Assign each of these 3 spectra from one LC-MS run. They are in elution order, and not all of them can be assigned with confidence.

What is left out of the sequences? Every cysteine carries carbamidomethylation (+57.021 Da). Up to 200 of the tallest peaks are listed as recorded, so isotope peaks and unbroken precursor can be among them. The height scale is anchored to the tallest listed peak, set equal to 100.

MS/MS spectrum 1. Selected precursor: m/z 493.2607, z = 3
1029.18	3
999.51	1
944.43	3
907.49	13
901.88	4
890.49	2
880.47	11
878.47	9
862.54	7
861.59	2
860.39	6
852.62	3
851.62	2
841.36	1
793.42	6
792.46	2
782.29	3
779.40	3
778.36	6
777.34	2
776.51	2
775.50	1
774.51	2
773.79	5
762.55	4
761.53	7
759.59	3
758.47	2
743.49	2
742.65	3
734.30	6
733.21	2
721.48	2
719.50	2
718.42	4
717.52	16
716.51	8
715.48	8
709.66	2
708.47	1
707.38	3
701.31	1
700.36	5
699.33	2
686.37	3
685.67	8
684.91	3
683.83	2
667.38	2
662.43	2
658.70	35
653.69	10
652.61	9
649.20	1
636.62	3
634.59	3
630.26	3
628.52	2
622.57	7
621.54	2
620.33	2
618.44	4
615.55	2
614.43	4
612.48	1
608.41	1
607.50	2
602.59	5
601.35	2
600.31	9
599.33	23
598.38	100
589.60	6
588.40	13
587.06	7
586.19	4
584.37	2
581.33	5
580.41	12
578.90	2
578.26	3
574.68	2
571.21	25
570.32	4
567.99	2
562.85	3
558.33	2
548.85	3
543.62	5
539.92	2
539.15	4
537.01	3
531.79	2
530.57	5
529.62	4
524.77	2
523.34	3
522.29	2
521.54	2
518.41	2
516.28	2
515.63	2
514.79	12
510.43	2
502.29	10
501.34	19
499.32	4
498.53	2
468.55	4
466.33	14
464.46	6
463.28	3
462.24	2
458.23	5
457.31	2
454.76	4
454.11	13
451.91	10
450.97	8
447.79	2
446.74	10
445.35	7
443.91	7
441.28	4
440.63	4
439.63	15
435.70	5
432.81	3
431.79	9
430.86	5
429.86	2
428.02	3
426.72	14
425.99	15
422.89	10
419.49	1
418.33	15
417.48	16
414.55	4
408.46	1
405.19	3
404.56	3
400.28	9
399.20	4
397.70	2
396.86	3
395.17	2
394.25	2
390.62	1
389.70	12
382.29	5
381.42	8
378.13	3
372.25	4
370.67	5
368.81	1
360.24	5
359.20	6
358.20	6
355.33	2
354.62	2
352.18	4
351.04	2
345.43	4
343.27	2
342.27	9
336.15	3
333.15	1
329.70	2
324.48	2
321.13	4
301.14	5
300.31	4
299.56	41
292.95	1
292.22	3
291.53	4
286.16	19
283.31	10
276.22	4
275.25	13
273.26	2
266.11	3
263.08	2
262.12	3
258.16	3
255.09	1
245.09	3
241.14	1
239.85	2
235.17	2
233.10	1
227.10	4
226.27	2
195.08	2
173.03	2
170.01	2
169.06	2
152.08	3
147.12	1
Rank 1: GDKVW(+31.99)VYPPEKK
Confidence: fairly high
Monoisotopic mass: 1476.7613 Da
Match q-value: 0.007
Peak identities:
ion	m/z
y(2)	275.25
y(5)(2+)	299.56
b(3)	301.14
b(4)	400.28
b(7)-H2O(2+)	431.79
y(4)	501.34
y(5)-H2O or y(9)-H2O(2+)	580.41
y(5)	598.38
y(5) 13C	599.33
y(10)(2+)	653.69
b(6)	717.52
b(6) 13C	718.42
y(6)	761.53
b(7)	880.47

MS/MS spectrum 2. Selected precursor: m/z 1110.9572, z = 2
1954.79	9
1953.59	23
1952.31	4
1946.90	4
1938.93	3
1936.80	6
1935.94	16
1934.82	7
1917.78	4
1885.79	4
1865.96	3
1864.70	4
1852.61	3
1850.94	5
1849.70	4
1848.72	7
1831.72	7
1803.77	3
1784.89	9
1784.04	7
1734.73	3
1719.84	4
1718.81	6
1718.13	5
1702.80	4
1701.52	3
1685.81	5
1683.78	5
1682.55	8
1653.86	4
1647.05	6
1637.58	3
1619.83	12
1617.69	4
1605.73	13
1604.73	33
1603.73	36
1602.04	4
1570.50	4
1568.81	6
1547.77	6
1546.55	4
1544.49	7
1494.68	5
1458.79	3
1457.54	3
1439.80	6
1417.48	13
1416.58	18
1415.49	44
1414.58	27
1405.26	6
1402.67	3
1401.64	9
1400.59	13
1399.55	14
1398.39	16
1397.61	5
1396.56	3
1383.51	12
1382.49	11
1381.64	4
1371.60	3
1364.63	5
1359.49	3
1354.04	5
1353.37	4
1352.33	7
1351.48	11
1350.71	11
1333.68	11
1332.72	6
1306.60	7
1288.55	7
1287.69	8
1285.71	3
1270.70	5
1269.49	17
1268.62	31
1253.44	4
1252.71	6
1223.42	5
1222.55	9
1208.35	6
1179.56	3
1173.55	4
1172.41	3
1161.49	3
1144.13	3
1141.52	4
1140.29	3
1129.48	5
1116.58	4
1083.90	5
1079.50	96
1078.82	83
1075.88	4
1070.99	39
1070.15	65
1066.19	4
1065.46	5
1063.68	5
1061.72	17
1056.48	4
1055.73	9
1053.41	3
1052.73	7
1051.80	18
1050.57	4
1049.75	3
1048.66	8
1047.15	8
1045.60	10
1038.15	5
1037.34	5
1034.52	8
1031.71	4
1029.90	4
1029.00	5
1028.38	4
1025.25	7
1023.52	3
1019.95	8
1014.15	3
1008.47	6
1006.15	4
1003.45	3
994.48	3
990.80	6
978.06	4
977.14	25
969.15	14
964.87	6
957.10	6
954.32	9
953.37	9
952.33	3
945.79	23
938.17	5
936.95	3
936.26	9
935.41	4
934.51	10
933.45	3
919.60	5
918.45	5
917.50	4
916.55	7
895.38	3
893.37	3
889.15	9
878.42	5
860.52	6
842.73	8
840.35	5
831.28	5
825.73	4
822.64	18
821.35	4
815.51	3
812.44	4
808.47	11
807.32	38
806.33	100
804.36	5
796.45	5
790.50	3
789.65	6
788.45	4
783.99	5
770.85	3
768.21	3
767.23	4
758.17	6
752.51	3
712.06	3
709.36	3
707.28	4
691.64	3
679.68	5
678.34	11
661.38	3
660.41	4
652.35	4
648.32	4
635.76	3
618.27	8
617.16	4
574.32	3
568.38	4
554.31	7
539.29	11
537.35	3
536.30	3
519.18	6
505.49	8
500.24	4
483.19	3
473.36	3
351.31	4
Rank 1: MHSM(+15.99)N(+0.98)GFMYGNQPGLTMCK
Confidence: medium
Other contenders: M(+15.99)HSMN(+0.98)GFMYGNQPGLTMCK (very low); MH(+15.99)SMN(+0.98)GFMYGNQPGLTMCK (very low)
The fragments leave the site open.
Peak identities (best match):
ion	m/z
y(4)	539.29
b(5)	618.27
y(5)	652.35
y(6)	709.36
b(7)-H2O	804.36
y(7)	806.33
y(7) 13C	807.32
y(8)	934.51
b(8)-NH3	936.26
b(8)	953.37
y(17)(2+)	977.14
y(18)(2+)	1045.60
y(9)	1048.66
y(9) 13C	1049.75
b(10)	1173.55
y(11)	1268.62
y(12)-H2O	1381.64
b(12)-NH3	1398.39
b(12)	1415.49
b(12) 13C	1416.58
y(14)	1603.73
y(14) 13C	1604.73
b(15)	1682.55
y(15)	1718.81
y(15) 13C	1719.84
y(17)-H2O	1934.82

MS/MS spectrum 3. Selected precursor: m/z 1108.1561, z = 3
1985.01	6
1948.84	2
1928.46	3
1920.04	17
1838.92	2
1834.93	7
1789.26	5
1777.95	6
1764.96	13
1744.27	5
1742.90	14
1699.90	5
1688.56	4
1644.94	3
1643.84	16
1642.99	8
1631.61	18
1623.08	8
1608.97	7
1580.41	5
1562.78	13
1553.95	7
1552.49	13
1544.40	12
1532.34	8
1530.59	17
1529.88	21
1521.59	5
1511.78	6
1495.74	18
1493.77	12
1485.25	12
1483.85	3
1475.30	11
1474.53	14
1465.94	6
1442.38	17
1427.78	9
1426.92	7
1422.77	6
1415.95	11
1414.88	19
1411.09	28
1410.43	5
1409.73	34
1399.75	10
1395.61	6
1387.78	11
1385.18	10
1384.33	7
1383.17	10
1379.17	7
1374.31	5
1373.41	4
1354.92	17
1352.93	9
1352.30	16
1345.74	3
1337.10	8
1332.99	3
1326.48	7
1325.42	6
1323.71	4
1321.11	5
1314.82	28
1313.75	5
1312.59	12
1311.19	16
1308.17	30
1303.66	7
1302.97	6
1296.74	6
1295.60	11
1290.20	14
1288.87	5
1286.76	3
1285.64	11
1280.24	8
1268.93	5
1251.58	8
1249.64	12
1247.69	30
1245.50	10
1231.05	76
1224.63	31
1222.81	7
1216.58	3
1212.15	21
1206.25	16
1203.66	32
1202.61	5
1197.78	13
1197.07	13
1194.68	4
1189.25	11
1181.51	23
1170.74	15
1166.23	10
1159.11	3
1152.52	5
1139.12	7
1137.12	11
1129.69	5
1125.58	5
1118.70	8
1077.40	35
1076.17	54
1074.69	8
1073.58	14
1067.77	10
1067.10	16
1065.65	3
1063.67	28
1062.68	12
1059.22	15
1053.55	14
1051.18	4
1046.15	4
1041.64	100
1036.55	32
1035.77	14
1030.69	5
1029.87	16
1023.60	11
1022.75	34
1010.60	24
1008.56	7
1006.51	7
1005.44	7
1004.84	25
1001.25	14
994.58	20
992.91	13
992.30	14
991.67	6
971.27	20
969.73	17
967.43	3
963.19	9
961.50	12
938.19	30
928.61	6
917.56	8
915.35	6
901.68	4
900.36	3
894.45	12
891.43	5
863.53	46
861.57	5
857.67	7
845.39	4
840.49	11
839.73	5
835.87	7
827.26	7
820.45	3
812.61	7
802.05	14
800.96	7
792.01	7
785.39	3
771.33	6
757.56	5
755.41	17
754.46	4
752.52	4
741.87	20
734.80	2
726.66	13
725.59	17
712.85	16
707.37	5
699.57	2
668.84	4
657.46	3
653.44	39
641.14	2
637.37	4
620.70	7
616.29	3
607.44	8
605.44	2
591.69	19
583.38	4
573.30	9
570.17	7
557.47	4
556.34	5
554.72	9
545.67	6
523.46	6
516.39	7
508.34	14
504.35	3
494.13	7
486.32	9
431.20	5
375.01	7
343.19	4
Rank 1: CVCPPQWTGKTCQLDANECEAKPCVNAK isolated at M+1
Confidence: low
Other contenders: CVCPPQWTGKTCQLDAN(+0.98)ECEAKPCVNAK (very low)
A deamidated peptide is hard to tell from a heavier isotope of the unmodified one.
Peak identities (best match):
ion	m/z
y(4)	431.20
y(5)-H2O	573.30
y(11)(2+)	653.44
b(26)(3+)	1035.77
b(18)(2+)	1073.58
y(19)(2+)	1118.70
y(21)(2+)	1197.78
y(23)(2+)	1354.92
b(25)(2+)	1495.74

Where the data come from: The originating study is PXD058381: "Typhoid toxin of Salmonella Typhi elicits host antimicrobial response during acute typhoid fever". The sample derives from Homo sapiens. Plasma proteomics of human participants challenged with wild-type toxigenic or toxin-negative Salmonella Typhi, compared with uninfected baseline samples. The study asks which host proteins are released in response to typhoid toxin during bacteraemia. Plasma immunodepleted of 14 abundant proteins (MARS-14), acetone precipitated, S-Trap trypsin digestion; nanoLC (125 min gradient, C18) on Orbitrap Elite, label-free quantification with MaxQuant. The sample: material: blood plasma, immunodepleted of 14 abundant proteins. Digestion: trypsin. The instrument in this experiment was LTQ Orbitrap Elite; ions were fragmented by CID. The fragment scans are low resolution (about ±0.5 m/z).